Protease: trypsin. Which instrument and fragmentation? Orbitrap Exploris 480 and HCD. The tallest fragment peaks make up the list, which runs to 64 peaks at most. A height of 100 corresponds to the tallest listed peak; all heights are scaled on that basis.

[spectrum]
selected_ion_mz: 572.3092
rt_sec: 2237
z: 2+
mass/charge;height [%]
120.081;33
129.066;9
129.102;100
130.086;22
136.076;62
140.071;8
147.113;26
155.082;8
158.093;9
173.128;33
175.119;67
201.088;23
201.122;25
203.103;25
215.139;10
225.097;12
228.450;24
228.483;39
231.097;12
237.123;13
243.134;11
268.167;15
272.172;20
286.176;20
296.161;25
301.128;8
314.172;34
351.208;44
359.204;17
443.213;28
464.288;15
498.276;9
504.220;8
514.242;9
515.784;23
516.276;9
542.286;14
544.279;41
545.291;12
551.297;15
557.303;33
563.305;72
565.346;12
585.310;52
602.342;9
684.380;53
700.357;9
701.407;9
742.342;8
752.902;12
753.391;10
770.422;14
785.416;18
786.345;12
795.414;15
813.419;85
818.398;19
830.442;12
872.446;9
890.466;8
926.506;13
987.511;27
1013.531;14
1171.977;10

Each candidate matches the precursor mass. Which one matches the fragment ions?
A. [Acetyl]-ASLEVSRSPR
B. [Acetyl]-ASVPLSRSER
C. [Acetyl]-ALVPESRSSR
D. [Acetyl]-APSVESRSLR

[Acetyl]-ASLEVSRSPR, listed as A.

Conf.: 0.99
Peak labels: y1-NH3 at 158.093, internal-SL-CO at 173.128, y1 at 175.119, b2 at 201.088, internal-SL at 201.122, internal-LE-CO at 215.139, internal-LE at 243.134, y2 at 272.172, a3 at 286.176, b3-H2O at 296.161, b3 at 314.172, y6++ at 351.208, y3 at 359.204, b4 at 443.213, y4-NH3 at 498.276, y9++ at 515.784, b5 at 542.286, precursor-H2O++ at 563.305, y5-NH3 at 585.310, y5 at 602.342, y6-NH3 at 684.380, y6 at 701.407, b7 at 785.416, y7-NH3 at 813.419, y7 at 830.442, b8 at 872.446, y8-NH3 at 926.506, y9-NH3 at 1013.531